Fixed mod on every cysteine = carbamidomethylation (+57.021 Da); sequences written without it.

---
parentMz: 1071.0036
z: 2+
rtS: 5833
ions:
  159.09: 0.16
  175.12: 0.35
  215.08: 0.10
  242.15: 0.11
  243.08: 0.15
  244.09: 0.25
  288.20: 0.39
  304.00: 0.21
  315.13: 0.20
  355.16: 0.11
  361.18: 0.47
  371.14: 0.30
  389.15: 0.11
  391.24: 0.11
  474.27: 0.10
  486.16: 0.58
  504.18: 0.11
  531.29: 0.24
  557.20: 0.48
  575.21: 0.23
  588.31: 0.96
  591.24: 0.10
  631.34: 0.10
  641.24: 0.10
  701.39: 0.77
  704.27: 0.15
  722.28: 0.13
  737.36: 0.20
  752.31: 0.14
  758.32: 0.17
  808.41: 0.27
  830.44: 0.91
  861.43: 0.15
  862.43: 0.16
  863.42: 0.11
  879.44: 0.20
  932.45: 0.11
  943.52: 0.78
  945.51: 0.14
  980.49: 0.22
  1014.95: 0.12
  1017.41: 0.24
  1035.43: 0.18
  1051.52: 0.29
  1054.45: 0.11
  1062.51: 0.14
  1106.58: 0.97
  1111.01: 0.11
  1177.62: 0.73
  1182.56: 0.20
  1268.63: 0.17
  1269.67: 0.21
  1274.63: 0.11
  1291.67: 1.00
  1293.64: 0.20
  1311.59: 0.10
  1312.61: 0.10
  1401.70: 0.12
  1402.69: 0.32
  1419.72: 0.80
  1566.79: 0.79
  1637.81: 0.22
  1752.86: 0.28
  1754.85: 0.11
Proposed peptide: EMQDAFQNAYLELGGLGER
Confidence: very high, 99%
Elemental formula: C92H141N25O32S | Monoisotopic mass: 2139.9895 Da | Protein: Sodium/potassium-transporting ATPase subunit alpha-2 (ATP1A2, A2VDL6) | Residues: 530-548 | Protein's organism: Bos taurus | Neutral mass: 2139.993 Da
Ions assigned:
1291.67 → y12
1106.58 → y10
588.31 → y6
830.44 → y8
1419.72 → y13
1566.79 → y14
943.52 → y9
701.39 → y7
1177.62 → y11
486.16 → b4-H2O
557.20 → b5-H2O
361.18 → y3
175.12 → y1
1402.69 → y13-NH3
371.14 → b3-H2O
1752.86 → y16
244.09 → int. QD
1017.41 → b9-H2O
531.29 → y5
575.21 → b5
1637.81 → y15
315.13 → int. QDA
1035.43 → b9
243.08 → b2-H2O
704.27 → b6-H2O
722.28 → b6
932.45 → y17-NH3(2+)
389.15 → b3
1274.63 → y12-NH3
504.18 → b4
474.27 → y4

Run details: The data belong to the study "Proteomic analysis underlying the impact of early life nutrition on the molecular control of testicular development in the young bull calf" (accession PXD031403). Source organism: Bos taurus. Sample details: material: testes parenchyma. Digestion: trypsin. The spectra come from Q Exactive, and fragmentation was by HCD.